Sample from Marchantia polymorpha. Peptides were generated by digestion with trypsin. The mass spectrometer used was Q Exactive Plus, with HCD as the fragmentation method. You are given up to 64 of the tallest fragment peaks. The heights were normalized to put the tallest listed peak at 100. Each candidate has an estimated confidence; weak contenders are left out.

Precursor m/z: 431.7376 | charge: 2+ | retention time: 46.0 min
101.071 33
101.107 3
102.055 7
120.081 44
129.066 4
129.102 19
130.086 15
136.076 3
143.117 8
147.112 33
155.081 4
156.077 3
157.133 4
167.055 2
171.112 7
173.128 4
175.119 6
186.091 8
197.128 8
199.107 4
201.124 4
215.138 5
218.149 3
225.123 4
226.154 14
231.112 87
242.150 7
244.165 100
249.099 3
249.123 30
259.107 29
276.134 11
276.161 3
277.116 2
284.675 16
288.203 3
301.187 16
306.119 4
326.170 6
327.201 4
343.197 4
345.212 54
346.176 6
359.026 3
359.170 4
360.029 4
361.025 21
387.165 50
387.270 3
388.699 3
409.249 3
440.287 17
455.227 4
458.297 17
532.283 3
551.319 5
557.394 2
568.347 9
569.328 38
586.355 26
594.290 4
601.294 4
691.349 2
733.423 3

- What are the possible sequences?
  EFQLTPK (near certain, 99%)

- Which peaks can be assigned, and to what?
  y1 +K at 147.11; y2 +P at 244.17; y3 +T at 345.21; y4 +L at 458.30; y5 +Q at 586.36; y6 +F at 733.42; b2 +EF at 277.12; y1-H2O at 129.10; y1-NH3 at 130.09; y2-H2O at 226.15; y3-H2O at 327.20; y4-H2O at 440.29; y5-H2O at 568.35; y5-NH3 at 569.33; y5-H2O++ at 284.68; b2-H2O at 259.11; b3-H2O at 387.17; b5-H2O at 601.29; a1 at 102.06; a2 at 249.12; TP-CO internal at 171.11; LT-H2O internal at 197.13; TP internal at 199.11; LT internal at 215.14; QL internal at 242.15; FQ internal at 276.13; QLT internal at 343.20; Imm-Q at 101.07; Imm-K at 101.11; Imm-F at 120.08

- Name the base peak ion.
  The annotation at m/z 244.165 is y2, which stands for the last 2 residues (PK), charge 1+.

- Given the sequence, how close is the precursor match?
  The calculated m/z comes out at 431.7371, for an error of +1.2 ppm.

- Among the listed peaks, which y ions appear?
  y1, y2, y3, y4, y5 and y6.

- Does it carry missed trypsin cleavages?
  No missed sites.